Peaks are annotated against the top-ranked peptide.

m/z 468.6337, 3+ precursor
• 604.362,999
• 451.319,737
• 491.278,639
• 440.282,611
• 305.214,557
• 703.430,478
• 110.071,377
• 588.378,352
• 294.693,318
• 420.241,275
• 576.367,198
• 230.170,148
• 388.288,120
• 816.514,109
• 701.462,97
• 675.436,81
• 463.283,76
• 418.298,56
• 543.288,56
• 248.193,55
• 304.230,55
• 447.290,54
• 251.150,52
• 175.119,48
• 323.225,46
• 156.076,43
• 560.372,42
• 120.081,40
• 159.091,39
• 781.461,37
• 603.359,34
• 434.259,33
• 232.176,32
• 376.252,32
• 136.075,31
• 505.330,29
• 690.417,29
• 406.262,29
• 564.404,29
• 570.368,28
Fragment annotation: immonium H 110.071; internal LH 251.150; y2++ 294.693; whole tag 305.214; b1 420.241; y1 451.319; a2 463.283; b2 491.278; y2-H2O 570.368; a3 576.367; y2 588.378; b3 604.362; a4 675.436; y3 701.462; b4 703.430; b5 816.514
Possible identities: {"[TMTpro]-DALVLHK[TMTpro]": "99%"}
Explained intensity: 76%
Source protein: Protein polybromo-1 (Pbrm1, Q8BSQ9)
Observed mass: 1402.879 Da
Stretches of unproven order: none

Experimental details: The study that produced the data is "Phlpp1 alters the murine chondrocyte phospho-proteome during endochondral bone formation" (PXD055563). Taxonomy: Mus musculus. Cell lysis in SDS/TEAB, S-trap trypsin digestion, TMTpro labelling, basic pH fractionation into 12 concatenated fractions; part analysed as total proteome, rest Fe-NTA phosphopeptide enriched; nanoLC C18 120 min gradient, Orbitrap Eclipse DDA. Conditions of this sample: material: chondrocytes; extract: total protein (unenriched); fraction: 10. The digestion used trypsin.